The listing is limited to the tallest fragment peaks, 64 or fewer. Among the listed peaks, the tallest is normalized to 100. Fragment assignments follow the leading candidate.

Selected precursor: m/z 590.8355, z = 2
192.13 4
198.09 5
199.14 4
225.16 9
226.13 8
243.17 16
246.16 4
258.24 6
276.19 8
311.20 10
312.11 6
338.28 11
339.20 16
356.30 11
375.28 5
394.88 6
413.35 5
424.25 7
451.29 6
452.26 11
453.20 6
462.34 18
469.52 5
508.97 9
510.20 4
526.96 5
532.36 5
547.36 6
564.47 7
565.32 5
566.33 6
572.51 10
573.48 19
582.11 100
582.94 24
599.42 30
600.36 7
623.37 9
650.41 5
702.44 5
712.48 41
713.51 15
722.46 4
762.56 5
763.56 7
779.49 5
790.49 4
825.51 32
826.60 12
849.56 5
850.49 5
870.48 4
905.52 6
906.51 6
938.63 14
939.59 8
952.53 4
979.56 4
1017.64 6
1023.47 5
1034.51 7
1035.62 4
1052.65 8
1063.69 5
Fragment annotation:
m/z 276.19: y2
m/z 375.28: y3
m/z 462.34: y4
m/z 599.42: y5
m/z 712.48: y6
m/z 825.51: y7
m/z 413.35: y7²⁺
m/z 938.63: y8
m/z 1052.65: y9
m/z 526.96: y9²⁺
m/z 243.17: b2
m/z 356.30: b3
m/z 905.52: b8
m/z 258.24: y2-H2O
m/z 225.16: b2-H2O
m/z 338.28: b3-H2O
m/z 339.20: b3-NH3
m/z 451.29: b4-H2O
m/z 452.26: b4-NH3
m/z 564.47: b5-H2O
m/z 702.44: b6-NH3
m/z 1017.64: b9-NH3
m/z 508.97: b9-H2O²⁺
m/z 582.11: parent-H2O²⁺
m/z 600.36: y5 isotope
m/z 713.51: y6 isotope
m/z 826.60: y7 isotope
m/z 939.59: y8 isotope
Leading candidate: QNIIIHSVEK (99%)
Calculated mass: 1179.6612 Da; Precursor error: -4.0 ppm; Share of listed intensity explained: 65%; Bond coverage: 8 of 9; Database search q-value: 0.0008; Stretches of unproven order: E9-K10

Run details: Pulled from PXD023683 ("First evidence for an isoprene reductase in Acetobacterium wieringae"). Sample conditions: organism: enrichment culture (Acetobacterium wieringae and Comamonas sp.); material: cells; medium: H2/bicarbonate minimal medium; treatment: no isoprene; time: 10 days. Enzyme used for proteolysis: trypsin. The spectra come from Orbitrap Fusion Lumos, and fragmentation was by HCD. Fragments were measured at unit resolution, so match them within 0.5 m/z.